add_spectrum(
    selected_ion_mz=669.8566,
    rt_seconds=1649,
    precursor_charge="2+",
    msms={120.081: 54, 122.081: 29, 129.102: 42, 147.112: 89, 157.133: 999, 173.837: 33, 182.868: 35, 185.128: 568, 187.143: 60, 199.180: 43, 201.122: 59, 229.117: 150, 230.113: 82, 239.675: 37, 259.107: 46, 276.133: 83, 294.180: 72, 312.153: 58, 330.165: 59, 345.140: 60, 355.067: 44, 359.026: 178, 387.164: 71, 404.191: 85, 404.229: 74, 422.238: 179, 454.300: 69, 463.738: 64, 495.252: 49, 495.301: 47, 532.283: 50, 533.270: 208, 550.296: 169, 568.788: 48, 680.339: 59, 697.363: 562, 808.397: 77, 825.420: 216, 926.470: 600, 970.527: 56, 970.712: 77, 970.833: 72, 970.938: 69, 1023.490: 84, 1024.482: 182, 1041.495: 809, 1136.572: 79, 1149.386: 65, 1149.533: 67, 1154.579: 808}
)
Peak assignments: 120.081 imm. F, 129.102 y1-H2O, 147.112 y1, 157.133 a2, 185.128 b2, 201.122 LD-CO internal, 229.117 LD internal, 230.113 TQ internal, 276.133 QF internal, 294.180 y2, 312.153 LDT-H2O internal, 330.165 LDT internal, 345.140 DTQ internal, 404.191 QFQ internal, 404.229 y3-H2O, 422.238 y3, 463.738 y7^2, 532.283 y4-H2O, 533.270 y4-NH3, 550.296 y4, 568.788 y9-H2O^2, 680.339 y5-NH3, 697.363 y5, 808.397 y6-NH3, 825.420 y6, 926.470 y7, 1023.490 y8-H2O, 1041.495 y8, 1136.572 y9-H2O, 1154.579 y9
Peptide matches:
- AILDTQFQQFK (0.99)
Formula: C62H95N15O18
Mass error: +0.5 ppm
Share of listed intensity explained: 83%
Protein match: Uncharacterized protein (SS50377_11519, V6LUL4)
Residues: 314-324

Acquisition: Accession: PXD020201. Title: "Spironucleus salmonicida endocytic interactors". The biological material was derived from Spironucleus salmonicida. Experimental condition: extract: native anti-HA co-immunoprecipitation eluate. Proteins were subjected to digestion with trypsin. Data were collected on Orbitrap Fusion Lumos.